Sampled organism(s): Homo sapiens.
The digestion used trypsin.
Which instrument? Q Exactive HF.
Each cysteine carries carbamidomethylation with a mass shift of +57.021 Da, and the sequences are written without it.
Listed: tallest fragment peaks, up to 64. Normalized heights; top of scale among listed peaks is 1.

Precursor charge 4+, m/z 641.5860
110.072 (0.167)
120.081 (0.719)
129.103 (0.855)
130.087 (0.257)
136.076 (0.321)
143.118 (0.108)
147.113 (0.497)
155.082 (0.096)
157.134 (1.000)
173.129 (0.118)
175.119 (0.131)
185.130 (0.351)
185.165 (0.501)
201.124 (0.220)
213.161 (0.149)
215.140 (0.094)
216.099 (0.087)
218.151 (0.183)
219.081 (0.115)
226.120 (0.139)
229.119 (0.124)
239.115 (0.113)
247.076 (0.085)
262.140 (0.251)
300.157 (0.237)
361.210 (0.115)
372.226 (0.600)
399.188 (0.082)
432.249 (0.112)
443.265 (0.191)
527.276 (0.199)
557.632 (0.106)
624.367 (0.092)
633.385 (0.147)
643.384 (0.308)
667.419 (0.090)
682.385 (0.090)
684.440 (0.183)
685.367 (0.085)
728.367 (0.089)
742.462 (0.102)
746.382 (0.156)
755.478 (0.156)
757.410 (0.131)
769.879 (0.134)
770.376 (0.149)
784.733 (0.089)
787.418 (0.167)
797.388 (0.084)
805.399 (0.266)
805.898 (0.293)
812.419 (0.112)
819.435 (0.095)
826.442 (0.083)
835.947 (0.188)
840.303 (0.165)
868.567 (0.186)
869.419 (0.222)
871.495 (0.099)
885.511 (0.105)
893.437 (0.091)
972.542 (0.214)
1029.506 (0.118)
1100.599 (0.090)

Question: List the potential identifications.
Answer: VLM[Oxidation]EKEFPGFLENQKDPLAVDK
Match confidence: near certain, 99%

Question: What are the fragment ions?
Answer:
  147.11 y1
  262.14 y2
  361.21 y3
  432.25 y4
  757.41 y7
  885.51 y8
  685.37 y12++
  787.42 y14++
  835.95 y15++
  557.63 y15+++
  213.16 b2
  746.38 b6
  893.44 b7
  129.10 y1-H2O
  130.09 y1-NH3
  624.37 y6-H2O
  728.37 b6-H2O
  1029.51 b9-H2O
  185.17 a2
  120.08 F immonium

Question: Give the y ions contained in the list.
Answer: y1, y2, y3, y4, y7, y8, y12, y14 and y15.

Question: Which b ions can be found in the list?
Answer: b2, b6 and b7.

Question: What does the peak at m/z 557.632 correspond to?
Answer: For m/z 557.632, the assignment is y15+++: the last 15 residues (PGFLENQKDPLAVDK), charge 3+.